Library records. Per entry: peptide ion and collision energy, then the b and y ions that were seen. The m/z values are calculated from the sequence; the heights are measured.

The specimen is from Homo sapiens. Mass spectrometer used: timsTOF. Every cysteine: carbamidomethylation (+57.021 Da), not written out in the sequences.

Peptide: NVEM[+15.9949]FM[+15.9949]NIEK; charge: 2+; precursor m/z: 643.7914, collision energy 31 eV
-----
- 503.28 (77) = y4,
- 637.27 (70) = b5,
- 650.32 (46) = y5,
- 797.39 (49) = y6,
- 944.42 (92) = y7,
- 1073.46 (100) = y8,
- 1140.47 (19) = b9
-----

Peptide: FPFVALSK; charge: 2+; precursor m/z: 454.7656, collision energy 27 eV
-----
- 347.23 (70) = y3,
- 418.27 (21) = y4,
- 517.33 (56) = y5,
- 562.30 (63) = b5,
- 664.40 (72) = y6,
- 761.46 (100) = y7
-----

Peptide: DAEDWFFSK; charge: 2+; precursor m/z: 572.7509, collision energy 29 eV
-----
- 316.11 (100) = b3,
- 381.21 (39) = y3,
- 431.14 (71) = b4,
- 528.28 (69) = y4,
- 617.22 (35) = b5,
- 714.36 (39) = y5,
- 829.39 (68) = y6,
- 958.43 (72) = y7
-----

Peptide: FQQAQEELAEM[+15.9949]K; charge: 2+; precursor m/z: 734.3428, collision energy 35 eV
-----
- 276.13 (73) = b2,
- 404.19 (64) = b3,
- 423.19 (25) = y3,
- 475.23 (45) = b4,
- 494.23 (100) = y4,
- 603.29 (36) = b5,
- 607.31 (43) = y5,
- 736.35 (65) = y6,
- 861.37 (22) = b7,
- 865.40 (35) = y7,
- 974.46 (39) = b8,
- 993.46 (21) = y8,
- 1045.49 (46) = b9,
- 1064.49 (29) = y9,
- 1192.55 (70) = y10,
- 1320.61 (31) = y11
-----

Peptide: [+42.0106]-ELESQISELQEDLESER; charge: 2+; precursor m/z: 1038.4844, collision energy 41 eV
-----
- 391.19 (63) = y3,
- 414.19 (42) = b3,
- 520.24 (54) = y4,
- 629.28 (74) = b5,
- 633.32 (44) = y5,
- 742.36 (100) = b6,
- 748.35 (72) = y6,
- 877.39 (68) = y7,
- 958.44 (51) = b8,
- 1005.45 (20) = y8,
- 1118.53 (42) = y9,
- 1247.57 (53) = y10,
- 1334.61 (42) = y11,
- 1447.69 (12) = y12
-----

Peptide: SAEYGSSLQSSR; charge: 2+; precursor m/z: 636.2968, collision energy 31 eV
-----
- 451.18 (69) = b4,
- 595.24 (81) = b6,
- 677.36 (11) = y6,
- 764.39 (100) = y7,
- 821.41 (62) = y8,
- 984.47 (56) = y9
-----

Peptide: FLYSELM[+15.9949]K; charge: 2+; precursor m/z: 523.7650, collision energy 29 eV
-----
- 261.16 (53) = b2,
- 294.15 (67) = y2,
- 407.23 (63) = y3,
- 424.22 (85) = b3,
- 536.27 (81) = y4,
- 623.31 (46) = y5,
- 786.37 (100) = y6,
- 899.45 (30) = y7
-----

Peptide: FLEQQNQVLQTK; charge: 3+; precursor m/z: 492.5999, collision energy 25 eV
-----
- 390.20 (76) = b3,
- 489.30 (74) = y4,
- 518.26 (62) = b4,
- 588.37 (57) = y5,
- 646.32 (84) = b5,
- 760.36 (51) = b6,
- 830.47 (61) = y7,
- 888.42 (69) = b7,
- 958.53 (100) = y8,
- 987.49 (51) = b8
-----

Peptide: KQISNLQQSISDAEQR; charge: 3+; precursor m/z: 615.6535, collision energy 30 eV
-----
- 370.24 (15) = b3,
- 406.73 (25) = b7²⁺,
- 432.22 (15) = y3,
- 457.28 (12) = b4,
- 470.76 (29) = b8²⁺,
- 503.26 (34) = y4,
- 514.28 (23) = b9²⁺,
- 571.32 (12) = b5,
- 618.28 (22) = y5,
- 684.40 (34) = b6,
- 705.32 (100) = y6,
- 812.46 (29) = b7,
- 818.40 (33) = y7,
- 905.43 (55) = y8,
- 940.52 (20) = b8,
- 1027.55 (6) = b9,
- 1033.49 (37) = y9,
- 1161.55 (5) = y10
-----

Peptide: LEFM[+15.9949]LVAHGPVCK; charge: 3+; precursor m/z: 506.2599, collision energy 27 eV
-----
- 243.13 (11) = b2,
- 307.14 (15) = y2,
- 349.18 (17) = y6²⁺,
- 384.69 (20) = y7²⁺,
- 390.20 (12) = b3,
- 406.21 (13) = y3,
- 434.23 (28) = y8²⁺,
- 479.25 (3) = b8²⁺,
- 490.77 (26) = y9²⁺,
- 503.26 (34) = y4,
- 507.76 (15) = b9²⁺,
- 537.24 (17) = b4,
- 556.28 (13) = b10²⁺,
- 560.29 (68) = y5,
- 564.29 (23) = y10²⁺,
- 605.82 (39) = b11²⁺,
- 637.82 (100) = y11²⁺,
- 650.32 (13) = b5,
- 697.35 (41) = y6,
- 702.34 (39) = y12²⁺,
- 749.39 (9) = b6,
- 768.38 (8) = y7,
- 867.45 (36) = y8,
- 980.53 (31) = y9,
- 1127.57 (8) = y10
-----

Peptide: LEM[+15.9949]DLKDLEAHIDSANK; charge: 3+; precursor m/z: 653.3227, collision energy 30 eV
-----
- 392.70 (84) = y7²⁺,
- 419.22 (80) = y4,
- 505.20 (17) = b4,
- 534.25 (58) = y5,
- 549.28 (84) = y10²⁺,
- 647.34 (53) = y6,
- 712.86 (56) = b12²⁺,
- 770.37 (76) = b13²⁺,
- 784.39 (70) = y7,
- 813.89 (100) = b14²⁺,
- 855.43 (20) = y8,
- 858.42 (80) = y15²⁺,
- 974.49 (27) = b8,
- 1174.57 (19) = b10
-----

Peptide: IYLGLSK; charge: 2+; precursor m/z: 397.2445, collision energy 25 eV
-----
- 234.14 (43) = y2,
- 347.23 (38) = y3,
- 404.25 (37) = y4,
- 447.26 (11) = b4,
- 517.33 (35) = y5,
- 680.40 (100) = y6
-----

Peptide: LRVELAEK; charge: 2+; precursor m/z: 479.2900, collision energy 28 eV
-----
- 460.28 (36) = y4,
- 498.30 (77) = b4,
- 589.32 (17) = y5,
- 611.39 (35) = b5,
- 682.42 (100) = b6,
- 688.39 (12) = y6,
- 811.47 (20) = b7
-----

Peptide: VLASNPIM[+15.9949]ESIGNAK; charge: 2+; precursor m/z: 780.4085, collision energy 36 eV
-----
- 284.20 (41) = b3,
- 371.23 (51) = b4,
- 389.21 (86) = y4,
- 485.27 (57) = b5,
- 502.30 (5) = y5,
- 589.33 (43) = y6,
- 695.41 (30) = b7,
- 718.37 (23) = y7,
- 865.41 (32) = y8,
- 971.49 (28) = b9,
- 978.49 (61) = y9,
- 1075.55 (100) = y10,
- 1189.59 (15) = y11,
- 1276.62 (27) = y12,
- 1347.66 (40) = y13
-----